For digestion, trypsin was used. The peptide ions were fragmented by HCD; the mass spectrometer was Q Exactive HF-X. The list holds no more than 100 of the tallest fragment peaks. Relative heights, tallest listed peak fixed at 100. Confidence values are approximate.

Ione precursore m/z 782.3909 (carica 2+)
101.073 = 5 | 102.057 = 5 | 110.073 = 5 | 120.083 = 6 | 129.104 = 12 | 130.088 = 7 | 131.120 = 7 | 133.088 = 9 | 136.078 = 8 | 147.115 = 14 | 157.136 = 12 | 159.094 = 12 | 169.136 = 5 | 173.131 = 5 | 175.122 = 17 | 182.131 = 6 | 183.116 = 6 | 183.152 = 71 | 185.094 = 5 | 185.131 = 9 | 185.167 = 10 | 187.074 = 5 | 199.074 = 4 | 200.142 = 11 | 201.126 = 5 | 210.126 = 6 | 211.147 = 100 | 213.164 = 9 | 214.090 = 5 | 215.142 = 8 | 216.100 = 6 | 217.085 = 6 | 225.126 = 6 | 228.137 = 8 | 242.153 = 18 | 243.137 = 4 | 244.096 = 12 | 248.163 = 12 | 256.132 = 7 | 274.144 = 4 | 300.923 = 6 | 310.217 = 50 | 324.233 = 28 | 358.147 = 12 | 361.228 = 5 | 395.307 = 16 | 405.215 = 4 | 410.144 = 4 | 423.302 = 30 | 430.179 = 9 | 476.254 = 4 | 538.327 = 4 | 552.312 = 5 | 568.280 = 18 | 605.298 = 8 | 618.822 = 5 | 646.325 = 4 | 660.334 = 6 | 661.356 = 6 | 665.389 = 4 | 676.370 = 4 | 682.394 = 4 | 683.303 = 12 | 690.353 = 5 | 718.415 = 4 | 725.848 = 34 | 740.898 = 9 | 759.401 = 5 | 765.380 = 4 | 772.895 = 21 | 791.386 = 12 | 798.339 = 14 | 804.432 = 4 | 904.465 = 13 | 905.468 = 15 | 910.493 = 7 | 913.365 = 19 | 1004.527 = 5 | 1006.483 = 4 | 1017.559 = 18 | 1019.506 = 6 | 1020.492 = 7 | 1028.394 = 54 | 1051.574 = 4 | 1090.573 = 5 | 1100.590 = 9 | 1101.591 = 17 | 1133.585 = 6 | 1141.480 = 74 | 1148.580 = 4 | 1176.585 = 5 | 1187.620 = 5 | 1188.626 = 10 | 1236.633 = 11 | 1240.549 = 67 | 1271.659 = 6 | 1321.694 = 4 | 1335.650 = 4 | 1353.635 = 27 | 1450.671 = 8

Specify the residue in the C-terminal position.
Arginine, R.

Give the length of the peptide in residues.
13 amino acid residues.

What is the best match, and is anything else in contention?
IPIVLDDDDYTER (prob. 0.99)

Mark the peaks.
102.057  Imm-E
136.078  Imm-Y
175.122  y1
183.152  a2
185.167  int(IV-CO)
211.147  b2
213.164  int(IV)
310.217  int(PIV)
324.233  b3
395.307  a4
405.215  y3
423.302  b4
538.327  int(PIVLD)
568.280  y4
683.303  y5
725.848  y12^2
798.339  y6
913.365  y7
1028.394  y8
1141.480  y9
1240.549  y10
1353.635  y11
Apparently also in the isolation window: QVM[Oxidation]SPVLWEDSVR (2+), giving b2 228.137, y4 476.254, y5 605.298, y7 904.465, y9 1100.590, y10 1187.620